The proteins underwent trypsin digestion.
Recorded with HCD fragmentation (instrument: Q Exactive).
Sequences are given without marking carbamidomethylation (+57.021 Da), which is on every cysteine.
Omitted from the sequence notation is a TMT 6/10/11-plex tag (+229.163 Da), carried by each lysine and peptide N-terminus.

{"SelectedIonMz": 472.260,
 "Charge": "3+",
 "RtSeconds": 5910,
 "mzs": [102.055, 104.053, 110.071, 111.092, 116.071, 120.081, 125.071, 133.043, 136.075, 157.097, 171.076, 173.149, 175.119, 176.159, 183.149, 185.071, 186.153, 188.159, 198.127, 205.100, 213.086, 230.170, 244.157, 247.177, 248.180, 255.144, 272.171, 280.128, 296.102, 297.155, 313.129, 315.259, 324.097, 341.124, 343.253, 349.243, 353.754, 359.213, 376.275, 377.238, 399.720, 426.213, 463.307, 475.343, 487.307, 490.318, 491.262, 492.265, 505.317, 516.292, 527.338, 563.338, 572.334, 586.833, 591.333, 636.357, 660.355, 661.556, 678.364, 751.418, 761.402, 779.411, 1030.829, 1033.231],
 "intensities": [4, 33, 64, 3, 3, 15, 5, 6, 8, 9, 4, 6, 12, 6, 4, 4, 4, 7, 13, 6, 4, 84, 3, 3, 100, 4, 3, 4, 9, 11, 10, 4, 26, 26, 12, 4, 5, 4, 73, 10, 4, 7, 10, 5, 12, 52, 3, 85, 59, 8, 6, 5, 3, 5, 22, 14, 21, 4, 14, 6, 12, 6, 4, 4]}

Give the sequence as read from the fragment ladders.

A precursor at m/z 472.260 with charge 3+ means a neutral mass of 1413.758 Da.

y ions, from the C-terminus, starting at water plus a proton (19.018):
y1 376.275: +357.257 = K(+229.16)
y2 505.317: +129.042 = E
y3 636.357: +131.040 = M
From the final y ion to the whole peptide (MH+): 778.41 = unidentified residues

From a start of one proton (1.007), the b ions read from the N-terminal end:
b1 377.238: +376.231 = F with the terminal +229.16
b2 492.265: +115.027 = D
b3 591.333: +99.068 = V
b4 678.364: +87.031 = S
b5 779.411: +101.047 = T
What remains between the final b ion and the whole peptide (MH+, less water)? 617.34 = unidentified residues

The peptide matched here is FDVSTMEK; its mass is calculated as 1413.758 Da.

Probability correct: 99%
Assigned peaks: 102.055 [imm(E)], 104.053 [imm(M)], 120.081 [imm(F)], 230.170 [intact tag], 244.157 [y2-H2O++], 349.243 [a1], 376.275 [y1], 377.238 [b1], 487.307 [y2-H2O], 492.265 [b2], 505.317 [y2], 563.338 [a3], 591.333 [b3], 636.357 [y3], 660.355 [b4-H2O], 678.364 [b4], 751.418 [a5], 761.402 [b5-H2O], 779.411 [b5]